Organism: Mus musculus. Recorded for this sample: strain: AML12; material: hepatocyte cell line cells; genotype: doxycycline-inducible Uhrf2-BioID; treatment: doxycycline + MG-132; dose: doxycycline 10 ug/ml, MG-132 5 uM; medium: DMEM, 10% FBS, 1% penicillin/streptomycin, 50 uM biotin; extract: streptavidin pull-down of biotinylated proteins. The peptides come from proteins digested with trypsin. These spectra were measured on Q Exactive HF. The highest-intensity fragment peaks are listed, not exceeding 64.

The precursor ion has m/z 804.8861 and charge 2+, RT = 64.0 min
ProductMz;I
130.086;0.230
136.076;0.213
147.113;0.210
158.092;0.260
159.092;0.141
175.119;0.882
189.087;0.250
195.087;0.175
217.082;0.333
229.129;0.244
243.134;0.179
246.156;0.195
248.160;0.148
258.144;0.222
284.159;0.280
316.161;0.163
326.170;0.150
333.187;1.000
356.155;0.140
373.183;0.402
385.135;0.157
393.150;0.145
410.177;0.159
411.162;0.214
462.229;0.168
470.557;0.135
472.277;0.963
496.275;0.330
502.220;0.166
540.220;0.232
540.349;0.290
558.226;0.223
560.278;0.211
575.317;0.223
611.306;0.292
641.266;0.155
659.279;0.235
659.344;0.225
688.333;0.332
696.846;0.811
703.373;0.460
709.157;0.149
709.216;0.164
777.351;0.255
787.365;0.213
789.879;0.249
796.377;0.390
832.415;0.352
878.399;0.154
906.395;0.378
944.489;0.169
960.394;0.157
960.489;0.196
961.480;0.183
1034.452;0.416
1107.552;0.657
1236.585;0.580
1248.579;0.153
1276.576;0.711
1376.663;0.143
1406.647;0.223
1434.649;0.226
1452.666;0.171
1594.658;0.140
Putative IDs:
1. SEREFQEQLESAR, probability 0.99
Modifications: none; Formula: C66H105N21O26; Precursor mass error: +2.3 ppm; Source protein: Methylcrotonoyl-CoA carboxylase subunit alpha, mitochondrial (Mccc1, Q99MR8); Residues: 216-228; Species: Mus musculus; Observed mass: 1607.758 Da; Order not shown by the fragments: S1-E2, F5-Q6
Matched peaks: 175.119 -> y1 | 246.156 -> y2 | 333.187 -> y3 | 462.229 -> y4 | 575.317 -> y5 | 703.373 -> y6 | 832.415 -> y7 | 1236.585 -> y10 | 696.846 -> y11++ | 217.082 -> b2 | 373.183 -> b3 | 502.220 -> b4 | 777.351 -> b6 | 906.395 -> b7 | 1034.452 -> b8 | 1276.576 -> b10 | 1434.649 -> b12 | 158.092 -> y1-NH3 | 229.129 -> y2-NH3 | 316.161 -> y3-NH3 | 688.333 -> y11-NH3++ | 356.155 -> b3-NH3 | 189.087 -> a2 | 878.399 -> a7 | 1248.579 -> a10 | 1406.647 -> a12 | 796.377 -> parent-NH3++ | 243.134 -> int. LE